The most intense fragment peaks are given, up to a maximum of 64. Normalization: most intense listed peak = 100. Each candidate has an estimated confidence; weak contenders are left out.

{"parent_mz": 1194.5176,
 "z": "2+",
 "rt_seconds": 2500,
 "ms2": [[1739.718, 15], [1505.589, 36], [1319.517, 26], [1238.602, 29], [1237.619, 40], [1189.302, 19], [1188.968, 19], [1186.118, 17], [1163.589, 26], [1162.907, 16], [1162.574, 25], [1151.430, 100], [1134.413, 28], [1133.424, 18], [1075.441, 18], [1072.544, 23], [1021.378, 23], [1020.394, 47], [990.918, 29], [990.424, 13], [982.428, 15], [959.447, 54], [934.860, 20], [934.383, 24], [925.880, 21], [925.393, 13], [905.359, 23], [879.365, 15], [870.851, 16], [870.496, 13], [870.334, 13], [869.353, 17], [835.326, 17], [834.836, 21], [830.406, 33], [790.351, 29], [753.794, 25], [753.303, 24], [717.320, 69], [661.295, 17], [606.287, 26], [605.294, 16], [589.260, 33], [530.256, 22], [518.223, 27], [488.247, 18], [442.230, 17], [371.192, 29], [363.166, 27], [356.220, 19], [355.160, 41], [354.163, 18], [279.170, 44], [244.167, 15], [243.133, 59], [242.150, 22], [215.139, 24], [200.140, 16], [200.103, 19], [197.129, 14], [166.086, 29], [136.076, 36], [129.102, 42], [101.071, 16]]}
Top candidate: AKNTDMEDDMPAGEYAQLELF, 0.99
PTMs: none
Theoretical neutral mass: 2387.0297 Da
Error: -3.8 ppm
Source protein: DNA mismatch repair protein MutS (mutS, B2UMX9)
Location: 803-823
Species: Akkermansia muciniphila
Order not fixed by the main ion series: A1-K2, N3-D5, P11-A12, G13-E14
Peak identities:
y1 166.086
y2 279.170
y11 1237.619
b2 200.140
b5 530.256
b6 661.295
b7 790.351
b8 905.359
b9 1020.394
b10 1151.430
b12 1319.517
b14 1505.589
b14++ 753.303
b15++ 834.836
b16 1739.718
b16++ 870.334
b17++ 934.383
b18++ 990.918
b10-H2O 1133.424
b10-NH3 1134.413
b17-NH3++ 925.880
int. PAGE 355.160
int. LEL 356.220
int. YAQ 363.166
int. QLE 371.192
int. AQLE 442.230
int. PAGEY 518.223
int. PAGEYA 589.260
immonium Q 101.071
immonium Y 136.076

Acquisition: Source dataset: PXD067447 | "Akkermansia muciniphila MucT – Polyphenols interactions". This one is from Akkermansia muciniphila ATCC BAA-835. Sample details: strain: MucT (ATCC BAA-835); material: cells; medium: basal medium; treatment: vehicle control; time: 21 h. The proteins were cleaved with trypsin. How were the spectra acquired? On Orbitrap Exploris 480, using HCD.